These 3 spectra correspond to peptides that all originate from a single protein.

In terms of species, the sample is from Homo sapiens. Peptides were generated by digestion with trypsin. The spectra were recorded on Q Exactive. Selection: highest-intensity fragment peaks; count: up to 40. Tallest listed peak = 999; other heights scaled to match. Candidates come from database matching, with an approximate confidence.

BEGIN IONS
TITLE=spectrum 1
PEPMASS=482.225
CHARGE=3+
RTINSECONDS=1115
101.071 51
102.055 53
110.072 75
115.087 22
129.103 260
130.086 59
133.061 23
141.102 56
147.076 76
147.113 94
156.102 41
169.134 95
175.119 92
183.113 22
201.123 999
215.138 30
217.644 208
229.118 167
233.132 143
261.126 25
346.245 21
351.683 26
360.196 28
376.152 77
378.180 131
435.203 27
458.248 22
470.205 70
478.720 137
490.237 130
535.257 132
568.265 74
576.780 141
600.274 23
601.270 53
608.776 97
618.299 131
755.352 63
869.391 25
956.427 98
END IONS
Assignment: DIM(ox)ISNHQNSNR (confidence 99%)
Identified fragments:
y1+ 175.119
y4+ 490.237
y5+ 618.299
y6+ 755.352
y6++ 378.180
y7+ 869.391
y7++ 435.203
y8+ 956.427
y8++ 478.720
y9++ 535.257
y10++ 608.776
b2+ 229.118
b3+ 376.152
y5-H2O+ 600.274
y5-NH3+ 601.270
y8-NH3++ 470.205
y10-CH4SO++ 576.780
a2+ 201.123
int(IM(ox)-CO) 233.132
int(IM(ox)) 261.126
immonium Q 101.071
immonium H 110.072

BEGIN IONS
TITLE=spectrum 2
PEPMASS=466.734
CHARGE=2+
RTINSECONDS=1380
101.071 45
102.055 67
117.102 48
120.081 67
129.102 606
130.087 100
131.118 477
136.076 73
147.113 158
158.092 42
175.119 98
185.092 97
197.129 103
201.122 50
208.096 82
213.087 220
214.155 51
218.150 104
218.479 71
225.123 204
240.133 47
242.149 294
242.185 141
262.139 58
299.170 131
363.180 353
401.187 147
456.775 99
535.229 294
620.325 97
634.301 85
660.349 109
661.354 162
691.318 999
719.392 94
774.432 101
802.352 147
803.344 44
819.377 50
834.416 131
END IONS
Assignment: LQGVGDMGR (confidence 99%)
Identified fragments:
y1+ 175.119
y3+ 363.180
y5+ 535.229
y6+ 634.301
y7+ 691.318
y8+ 819.377
b2+ 242.149
b3+ 299.170
y1-NH3+ 158.092
y8-NH3+ 802.352
y8-H2O++ 401.187
b2-NH3+ 225.123
a2+ 214.155
immonium Q 101.071

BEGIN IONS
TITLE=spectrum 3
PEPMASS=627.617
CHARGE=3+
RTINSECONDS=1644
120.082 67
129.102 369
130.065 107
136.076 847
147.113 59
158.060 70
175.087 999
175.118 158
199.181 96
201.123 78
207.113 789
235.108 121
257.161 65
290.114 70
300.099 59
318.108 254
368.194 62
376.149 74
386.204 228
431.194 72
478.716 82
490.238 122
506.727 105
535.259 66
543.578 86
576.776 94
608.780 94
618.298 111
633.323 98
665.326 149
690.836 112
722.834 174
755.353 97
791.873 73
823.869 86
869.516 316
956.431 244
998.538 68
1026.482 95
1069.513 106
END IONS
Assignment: AYW(ox)DIM(ox)ISNHQNSNR (confidence 90%)
Identified fragments:
y1+ 175.118
y4+ 490.238
y5+ 618.298
y6+ 755.353
y8+ 956.431
y8++ 478.716
y9+ 1069.513
y9++ 535.259
y10++ 608.780
y11++ 665.326
y12++ 722.834
y13++ 823.869
b2+ 235.108
y10-CH4SO++ 576.776
y11-CH4SO++ 633.323
y12-CH4SO++ 690.836
y13-CH4SO++ 791.873
a2+ 207.113
int(IS) 201.123
int(W(ox)D-CO) 290.114
int(W(ox)D) 318.108
int(W(ox)DI) 431.194
immonium Y 136.076

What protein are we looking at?
Serum amyloid A-4 protein (SAA4, P35542).

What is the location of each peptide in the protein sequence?
LQGVGDMGR (29-37), AYWDIMISNHQNSNR (38-52), DIMISNHQNSNR (41-52).

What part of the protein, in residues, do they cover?
18% of the protein: 24 of 130 residues.